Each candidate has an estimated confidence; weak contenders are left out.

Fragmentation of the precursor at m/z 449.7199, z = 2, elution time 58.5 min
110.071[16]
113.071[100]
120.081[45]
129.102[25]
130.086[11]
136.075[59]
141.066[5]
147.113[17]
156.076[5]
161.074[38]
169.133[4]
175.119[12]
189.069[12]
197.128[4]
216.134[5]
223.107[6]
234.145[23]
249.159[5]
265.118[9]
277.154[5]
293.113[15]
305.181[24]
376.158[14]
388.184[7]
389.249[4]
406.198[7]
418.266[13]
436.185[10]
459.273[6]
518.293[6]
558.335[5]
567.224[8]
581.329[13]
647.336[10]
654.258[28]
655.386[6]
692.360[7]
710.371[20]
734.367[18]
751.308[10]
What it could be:
* GMEYLASK (99%)
Modified residues: none
Mass error: -1.5 ppm
Backbone bonds with an ion: 6 of 7
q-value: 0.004
Species: Mus musculus
Precursor neutral mass: 897.425 Da
Stretches of unproven order: G1-M2
What each peak is:
147.113 y1+
234.145 y2+
305.181 y3+
418.266 y4+
581.329 y5+
710.371 y6+
189.069 b2+
129.102 y1-H2O+
130.086 y1-NH3+
216.134 y2-H2O+
692.360 y6-H2O+
161.074 a2+
388.184 int. EYL-H2O
406.198 int. EYL
136.075 immonium Y

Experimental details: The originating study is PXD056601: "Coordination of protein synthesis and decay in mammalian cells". Source species: Mus musculus. Digestion was done with trypsin. Instrument used: Orbitrap Exploris 480. Fragmentation used: HCD.